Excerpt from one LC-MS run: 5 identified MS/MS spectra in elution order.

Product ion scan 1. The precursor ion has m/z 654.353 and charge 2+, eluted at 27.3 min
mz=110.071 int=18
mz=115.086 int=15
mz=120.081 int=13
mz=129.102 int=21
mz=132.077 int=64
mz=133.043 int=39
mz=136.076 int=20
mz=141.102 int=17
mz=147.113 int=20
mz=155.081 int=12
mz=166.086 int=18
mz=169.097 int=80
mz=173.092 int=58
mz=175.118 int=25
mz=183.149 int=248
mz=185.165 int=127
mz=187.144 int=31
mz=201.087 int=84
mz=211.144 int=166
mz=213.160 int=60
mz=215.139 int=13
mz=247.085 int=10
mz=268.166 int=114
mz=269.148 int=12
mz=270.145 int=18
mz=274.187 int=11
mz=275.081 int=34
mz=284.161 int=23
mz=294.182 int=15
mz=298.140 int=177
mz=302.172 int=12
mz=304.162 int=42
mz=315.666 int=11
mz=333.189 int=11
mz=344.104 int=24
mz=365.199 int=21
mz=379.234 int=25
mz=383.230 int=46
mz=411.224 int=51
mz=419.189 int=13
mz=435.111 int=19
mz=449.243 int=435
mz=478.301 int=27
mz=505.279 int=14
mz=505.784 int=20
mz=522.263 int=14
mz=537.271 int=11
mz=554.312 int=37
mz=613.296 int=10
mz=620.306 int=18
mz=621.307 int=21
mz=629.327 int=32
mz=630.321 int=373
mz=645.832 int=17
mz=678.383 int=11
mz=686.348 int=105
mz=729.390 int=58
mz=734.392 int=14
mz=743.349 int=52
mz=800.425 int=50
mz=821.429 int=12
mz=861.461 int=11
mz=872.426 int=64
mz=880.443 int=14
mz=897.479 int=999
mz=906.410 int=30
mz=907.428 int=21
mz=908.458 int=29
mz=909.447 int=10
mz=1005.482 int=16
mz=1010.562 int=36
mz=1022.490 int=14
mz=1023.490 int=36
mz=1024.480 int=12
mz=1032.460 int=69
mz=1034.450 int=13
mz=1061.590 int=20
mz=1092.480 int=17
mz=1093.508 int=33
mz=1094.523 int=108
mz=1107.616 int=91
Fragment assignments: 897.479 y9+ | 449.243 y9++ | 630.321 y6+ | 183.149 int. PL-CO | 298.140 b3+ | 211.144 int. PL | 268.166 int. PAV | 1107.616 y11+ | 201.087 b2+ | 169.097 int. PA | 729.390 y7+ | 173.092 a2+ | 411.224 b4+ | 800.425 y8+ | 383.230 a4+ | 554.312 y11++ | 1010.562 y10+ | 478.301 int. PLPAV | 175.118 y1+ | 379.234 int. PLPA | 365.199 y7++ | 505.784 y10++ | 270.145 a3+ | 141.102 int. PA-CO | 678.383 b7+ | 333.189 y3+ | 315.666 y6++ | 613.296 y6-NH3+
Likeliest peptide: AEPLPAVPAEASR
Probability correct: 99%

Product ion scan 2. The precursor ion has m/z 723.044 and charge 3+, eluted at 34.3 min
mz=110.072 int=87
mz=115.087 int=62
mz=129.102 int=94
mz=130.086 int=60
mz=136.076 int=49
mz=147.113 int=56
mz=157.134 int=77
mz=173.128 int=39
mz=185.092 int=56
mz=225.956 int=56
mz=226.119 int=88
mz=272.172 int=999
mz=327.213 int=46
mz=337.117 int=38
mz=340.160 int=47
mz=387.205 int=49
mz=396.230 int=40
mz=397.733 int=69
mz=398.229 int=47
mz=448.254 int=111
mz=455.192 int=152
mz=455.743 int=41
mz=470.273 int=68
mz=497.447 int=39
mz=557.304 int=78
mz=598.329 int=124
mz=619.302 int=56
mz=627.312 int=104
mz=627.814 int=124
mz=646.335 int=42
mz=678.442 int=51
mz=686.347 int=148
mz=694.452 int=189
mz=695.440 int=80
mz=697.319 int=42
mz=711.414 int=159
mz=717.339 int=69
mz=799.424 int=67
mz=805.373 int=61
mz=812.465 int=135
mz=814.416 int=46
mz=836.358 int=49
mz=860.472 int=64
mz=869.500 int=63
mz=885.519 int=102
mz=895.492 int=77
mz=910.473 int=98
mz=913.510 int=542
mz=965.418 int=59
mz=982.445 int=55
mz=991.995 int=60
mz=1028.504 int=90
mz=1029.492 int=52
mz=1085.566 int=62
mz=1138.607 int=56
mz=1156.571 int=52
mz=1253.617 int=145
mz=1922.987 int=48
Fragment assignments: 272.172 y2+ | 913.510 b8+ | 711.414 b6+ | 455.192 int. PQND | 686.347 y6+ | 1253.617 y11+ | 812.465 b7+ | 627.814 y11++ isotope | 598.329 b5+ | 448.254 b8-H2O++ | 627.312 y11++ | 885.519 a8+ | 1028.504 y9+ | 226.119 int. PQ | 557.304 y5+ | 895.492 b8-H2O+ | 397.733 b7-H2O++ | 470.273 b4+ | 799.424 y7+ | 1138.607 b10+ | 1156.571 y10+ | 387.205 y3+ | 340.160 int. PQN | 398.229 b7-NH3++ | 697.319 int. PQNDIE
Likeliest peptide: RLEAQITTPQNDIEAVDPR via the M+1 peak
Probability correct: 99%

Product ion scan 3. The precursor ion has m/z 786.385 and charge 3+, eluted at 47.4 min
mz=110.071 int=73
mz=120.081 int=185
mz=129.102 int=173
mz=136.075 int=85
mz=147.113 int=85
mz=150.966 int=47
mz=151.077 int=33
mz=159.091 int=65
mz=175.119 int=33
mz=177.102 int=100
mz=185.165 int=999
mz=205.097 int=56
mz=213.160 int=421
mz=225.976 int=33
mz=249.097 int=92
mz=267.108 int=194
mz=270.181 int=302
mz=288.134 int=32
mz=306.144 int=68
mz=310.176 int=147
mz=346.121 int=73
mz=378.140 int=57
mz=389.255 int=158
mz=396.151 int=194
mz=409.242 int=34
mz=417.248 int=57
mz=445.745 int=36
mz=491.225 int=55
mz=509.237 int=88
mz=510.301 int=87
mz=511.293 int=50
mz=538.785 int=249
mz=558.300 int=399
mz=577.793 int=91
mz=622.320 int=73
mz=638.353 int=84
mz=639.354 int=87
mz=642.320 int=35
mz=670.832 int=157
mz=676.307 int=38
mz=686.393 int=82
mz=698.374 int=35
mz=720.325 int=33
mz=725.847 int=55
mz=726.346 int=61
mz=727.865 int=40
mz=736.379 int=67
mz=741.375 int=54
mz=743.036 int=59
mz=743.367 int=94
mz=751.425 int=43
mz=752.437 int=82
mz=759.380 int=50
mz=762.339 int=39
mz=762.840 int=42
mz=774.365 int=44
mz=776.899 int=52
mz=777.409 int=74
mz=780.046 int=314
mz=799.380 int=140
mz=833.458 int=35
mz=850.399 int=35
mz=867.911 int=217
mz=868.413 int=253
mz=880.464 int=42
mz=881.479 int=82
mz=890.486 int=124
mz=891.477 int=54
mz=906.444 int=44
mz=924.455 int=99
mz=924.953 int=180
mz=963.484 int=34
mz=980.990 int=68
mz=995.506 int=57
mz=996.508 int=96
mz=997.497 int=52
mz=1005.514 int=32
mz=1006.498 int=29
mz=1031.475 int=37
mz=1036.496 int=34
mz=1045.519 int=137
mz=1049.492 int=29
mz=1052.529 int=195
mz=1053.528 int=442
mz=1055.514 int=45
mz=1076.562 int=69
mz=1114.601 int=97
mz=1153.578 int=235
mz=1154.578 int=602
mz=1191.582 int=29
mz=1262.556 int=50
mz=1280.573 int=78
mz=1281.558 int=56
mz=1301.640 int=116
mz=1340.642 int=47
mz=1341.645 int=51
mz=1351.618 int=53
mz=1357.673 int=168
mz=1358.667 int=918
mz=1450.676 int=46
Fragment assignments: 558.300 y5+ | 780.046 p-H2O+++ | 868.413 y14++ isotope | 538.785 y9++ | 867.911 y14++ | 396.151 b3+ | 267.108 b2+ | 120.081 Imm-F | 924.953 y15++ isotope | 799.380 y13++ | 1045.519 y17++ | 890.486 y8+ | 924.455 y15++ | 743.367 y18+++ isotope | 249.097 b2-H2O+ | 509.237 b4+ | 686.393 y6+ | 1280.573 b10+ | 110.071 Imm-H | 622.320 b5+ | 1076.562 y9+ | 980.990 y16++ | 159.091 Imm-W | 726.346 y12++ isotope | 743.036 y18+++ | 378.140 b3-H2O+ | 725.847 y12++ | 491.225 b4-H2O+ | 741.375 b6-H2O+ | 1351.618 y11+ | 1262.556 b10-H2O+ | 759.380 b6+ | 1450.676 y12+ | 906.444 b7+ | 762.840 b12++ isotope | 762.339 b12++ | 676.307 y11++ | 445.745 y8++ | 833.458 y7+ | 175.119 y1+ | 1005.514 b8+ | 1191.582 y10+
Likeliest peptide: EHEILHFVC(cam)DWGFKPTQGR via the M+1 peak
Probability correct: 90%

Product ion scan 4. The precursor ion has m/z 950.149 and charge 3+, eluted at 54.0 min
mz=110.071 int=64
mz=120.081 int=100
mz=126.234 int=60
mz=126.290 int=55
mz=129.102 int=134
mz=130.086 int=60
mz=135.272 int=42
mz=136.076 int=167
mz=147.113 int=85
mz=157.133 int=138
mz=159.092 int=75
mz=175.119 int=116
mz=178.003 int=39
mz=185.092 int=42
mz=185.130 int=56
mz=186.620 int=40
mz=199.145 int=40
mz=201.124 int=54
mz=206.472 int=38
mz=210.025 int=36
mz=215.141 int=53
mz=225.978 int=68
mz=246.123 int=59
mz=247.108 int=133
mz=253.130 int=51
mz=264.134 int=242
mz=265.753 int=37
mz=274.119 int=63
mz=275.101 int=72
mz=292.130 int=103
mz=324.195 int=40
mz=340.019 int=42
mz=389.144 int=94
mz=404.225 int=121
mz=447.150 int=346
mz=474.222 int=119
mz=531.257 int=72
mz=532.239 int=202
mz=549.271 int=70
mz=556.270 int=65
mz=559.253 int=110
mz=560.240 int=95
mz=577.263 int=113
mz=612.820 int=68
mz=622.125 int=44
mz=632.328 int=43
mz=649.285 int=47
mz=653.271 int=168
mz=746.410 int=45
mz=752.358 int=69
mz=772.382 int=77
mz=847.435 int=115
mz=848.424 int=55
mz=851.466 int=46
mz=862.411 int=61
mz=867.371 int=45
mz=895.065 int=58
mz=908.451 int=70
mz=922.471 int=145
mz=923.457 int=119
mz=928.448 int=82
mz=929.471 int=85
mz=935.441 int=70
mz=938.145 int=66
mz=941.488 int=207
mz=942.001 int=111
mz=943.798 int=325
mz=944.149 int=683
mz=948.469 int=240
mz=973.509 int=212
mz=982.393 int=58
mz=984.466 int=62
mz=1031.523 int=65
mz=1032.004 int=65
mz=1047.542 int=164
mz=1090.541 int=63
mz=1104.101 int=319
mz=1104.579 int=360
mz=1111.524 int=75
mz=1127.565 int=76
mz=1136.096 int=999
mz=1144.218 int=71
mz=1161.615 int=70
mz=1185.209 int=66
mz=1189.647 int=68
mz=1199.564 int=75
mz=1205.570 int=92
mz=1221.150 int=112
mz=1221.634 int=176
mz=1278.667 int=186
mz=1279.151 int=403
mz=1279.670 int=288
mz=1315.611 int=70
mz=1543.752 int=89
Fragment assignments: 1136.096 y20++ | 944.149 p-NH3+++ | 447.150 b4-NH3+ | 943.798 p-H2O+++ | 264.134 a2+ | 948.469 y8+ | 973.509 y17++ | 941.488 b17-H2O++ | 1278.667 y23++ | 136.076 Imm-Y | 1047.542 y9+ | 404.225 y3+ | 175.119 y1+ | 847.435 y7+ | 577.263 b5+ | 1221.150 y22++ | 559.253 b5-H2O+ | 292.130 b2+ | 560.240 b5-NH3+ | 389.144 b3-H2O+ | 1127.565 y20-NH3++ | 275.101 b2-NH3+ | 549.271 b10-H2O++ | 274.119 b2-H2O+ | 201.124 int. SI | 632.328 y5+
Likeliest peptide: QYN(deam)GIPLDGRPM(ox)SIQLVTSQIDTQR via the M+1 peak
Probability correct: 90%

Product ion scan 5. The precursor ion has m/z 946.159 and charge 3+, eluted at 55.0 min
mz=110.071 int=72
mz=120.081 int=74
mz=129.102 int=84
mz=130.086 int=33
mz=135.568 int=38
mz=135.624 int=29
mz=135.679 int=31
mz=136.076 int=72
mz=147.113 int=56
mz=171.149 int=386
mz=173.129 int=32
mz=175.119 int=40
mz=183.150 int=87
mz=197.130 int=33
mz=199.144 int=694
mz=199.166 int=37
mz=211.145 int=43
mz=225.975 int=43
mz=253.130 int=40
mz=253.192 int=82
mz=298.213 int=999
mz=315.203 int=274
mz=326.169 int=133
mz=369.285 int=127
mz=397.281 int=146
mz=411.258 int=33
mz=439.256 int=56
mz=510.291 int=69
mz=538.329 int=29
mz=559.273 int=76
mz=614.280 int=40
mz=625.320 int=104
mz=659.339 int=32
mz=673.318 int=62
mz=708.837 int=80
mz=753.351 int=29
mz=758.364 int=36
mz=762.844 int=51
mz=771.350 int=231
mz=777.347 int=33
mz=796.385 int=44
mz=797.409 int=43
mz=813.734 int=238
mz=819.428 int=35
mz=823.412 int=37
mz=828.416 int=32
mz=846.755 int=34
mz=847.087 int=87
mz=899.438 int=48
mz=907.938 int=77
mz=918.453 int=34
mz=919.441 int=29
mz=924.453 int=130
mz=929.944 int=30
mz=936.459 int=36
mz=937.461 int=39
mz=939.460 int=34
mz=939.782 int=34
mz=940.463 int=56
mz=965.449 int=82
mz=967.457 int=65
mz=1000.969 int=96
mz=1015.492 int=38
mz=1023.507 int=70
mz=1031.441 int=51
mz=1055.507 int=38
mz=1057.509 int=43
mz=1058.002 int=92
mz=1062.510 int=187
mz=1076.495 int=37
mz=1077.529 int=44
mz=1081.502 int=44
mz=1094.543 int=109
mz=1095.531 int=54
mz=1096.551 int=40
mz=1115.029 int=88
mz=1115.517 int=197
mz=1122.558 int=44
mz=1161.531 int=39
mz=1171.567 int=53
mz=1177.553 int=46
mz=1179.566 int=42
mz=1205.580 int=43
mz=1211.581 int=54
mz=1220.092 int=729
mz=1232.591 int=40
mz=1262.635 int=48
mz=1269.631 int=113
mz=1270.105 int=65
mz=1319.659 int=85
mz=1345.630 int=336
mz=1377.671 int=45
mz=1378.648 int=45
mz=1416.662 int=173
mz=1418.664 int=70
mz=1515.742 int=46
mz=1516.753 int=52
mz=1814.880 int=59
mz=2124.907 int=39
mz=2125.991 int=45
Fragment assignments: 298.213 b3+ | 1220.092 y23++ | 199.144 b2+ | 171.149 a2+ | 1345.630 y12+ | 315.203 y3+ | 771.350 y7+ | 1062.510 y9+ | 1416.662 y13+ | 397.281 b4+ | 326.169 int. PID | 369.285 a4+ | 1269.631 y24++ | 625.320 int. PIDIAD | 1000.969 y19++ | 1058.002 y20++ isotope | 1115.029 y21++ | 183.150 int. PI-CO | 847.087 y24+++ isotope | 129.102 y1-H2O+ | 965.449 y18++ | 708.837 y13++ | 907.938 y17++ | 559.273 y5+ | 136.076 Imm-Y | 510.291 int. PIDIA | 673.318 y12++ | 1814.880 y17+ | 439.256 int. PIDI | 147.113 y1+ | 1211.581 y23-NH3++ | 1171.567 y22++ | 1516.753 y14+ isotope | 899.438 y8+ | 1177.553 y10+ | 1515.742 y14+ | 211.145 int. PI | 1057.509 y20++ | 758.364 y14++ | 846.755 y24+++ | 197.130 int. VP | 130.086 y1-NH3+ | 753.351 y7-H2O+
Likeliest peptide: VVVVPIDIADGNQVAPADYKPDEDPAK via the M+1 peak
Probability correct: 99%

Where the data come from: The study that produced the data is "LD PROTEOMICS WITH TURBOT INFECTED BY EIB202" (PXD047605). The sample was taken from Scophthalmus maximus. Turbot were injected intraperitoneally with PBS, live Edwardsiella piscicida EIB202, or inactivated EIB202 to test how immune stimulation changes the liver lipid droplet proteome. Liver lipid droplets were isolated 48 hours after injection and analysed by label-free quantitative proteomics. Conditions of this sample: material: liver lipid droplets; time: 48 hours post-injection; treatment: PBS injection (control). Peptides were generated by digestion with trypsin. The measurements used Q Exactive HF as the mass spectrometer and HCD for fragmentation.